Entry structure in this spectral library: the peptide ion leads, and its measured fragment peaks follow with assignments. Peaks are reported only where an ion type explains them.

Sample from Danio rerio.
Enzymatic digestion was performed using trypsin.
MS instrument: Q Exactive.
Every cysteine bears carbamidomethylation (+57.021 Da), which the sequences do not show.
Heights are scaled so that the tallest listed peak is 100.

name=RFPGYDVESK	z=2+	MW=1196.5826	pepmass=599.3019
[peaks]
[84.045 45][imm. E-H2O] [84.081 54][imm. K-NH3] [88.040 9][imm. D] [102.055 49][imm. E]
[120.081 64][imm. F] [129.102 100][y1-H2O] [130.086 47][y1-NH3] [136.076 82][imm. Y]
[147.113 50][y1] [216.133 16][y2-H2O] [234.145 67][y2] [304.176 12][b2]
[345.177 16][y3-H2O] [462.256 10][y4] [736.341 66][b6] [835.410 17][b7]
[936.457 21][a8] [964.450 30][b8]
P(correct): 0.90

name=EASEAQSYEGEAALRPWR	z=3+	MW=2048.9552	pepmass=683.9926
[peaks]
[173.092 42][a2] [175.119 49][y1] [183.076 27][b2-H2O] [201.087 30][b2]
[270.107 30][b3-H2O] [288.120 23][b3] [458.251 23][y3] [528.292 35][y9(2+)]
[674.339 33][y11(2+)] [717.858 100][y12(2+)] [773.375 40][y13-NH3(2+)] [781.889 45][y13(2+)]
[817.409 51][y14(2+)] [817.906 69][y14(2+) iso1] [925.443 32][y16(2+)]
P(correct): 0.99